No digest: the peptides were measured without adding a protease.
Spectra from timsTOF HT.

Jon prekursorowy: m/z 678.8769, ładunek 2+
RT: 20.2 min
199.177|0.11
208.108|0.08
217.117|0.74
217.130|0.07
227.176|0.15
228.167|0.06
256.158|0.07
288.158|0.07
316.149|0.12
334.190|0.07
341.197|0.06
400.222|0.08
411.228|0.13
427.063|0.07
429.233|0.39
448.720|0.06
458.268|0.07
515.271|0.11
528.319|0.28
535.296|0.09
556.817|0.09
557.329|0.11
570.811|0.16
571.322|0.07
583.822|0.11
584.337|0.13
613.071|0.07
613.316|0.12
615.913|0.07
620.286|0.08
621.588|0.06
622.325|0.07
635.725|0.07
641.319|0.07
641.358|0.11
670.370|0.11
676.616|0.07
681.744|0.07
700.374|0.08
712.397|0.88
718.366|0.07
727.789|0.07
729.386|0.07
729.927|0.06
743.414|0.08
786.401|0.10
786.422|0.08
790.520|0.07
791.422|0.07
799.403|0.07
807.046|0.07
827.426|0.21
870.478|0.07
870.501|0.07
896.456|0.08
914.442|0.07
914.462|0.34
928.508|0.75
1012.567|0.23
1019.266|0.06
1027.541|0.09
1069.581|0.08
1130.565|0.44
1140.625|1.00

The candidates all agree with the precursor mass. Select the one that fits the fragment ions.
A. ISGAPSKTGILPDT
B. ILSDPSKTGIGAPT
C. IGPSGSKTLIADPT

ILSDPSKTGIGAPT, candidate B. Match counts for b and y ions: 3 for A, 13 for B and 4 for C.

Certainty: 0.99
Ion assignments: 217.117 is y2 +PT, 288.158 is y3 +A, 928.508 is y10, 1130.565 is y12 +SD, 622.325 is y13²⁺ +L, 227.176 is b2 +IL, 429.233 is b4 +SD, 613.316 is b6 +PS, 1012.567 is b10, 1069.581 is b11 +G, 535.296 is b11²⁺, 1140.625 is b12 +A, 570.811 is b12²⁺, 411.228 is b4-H2O, 199.177 is a2, 316.149 is internal LSD, 584.337 is internal PSKTGI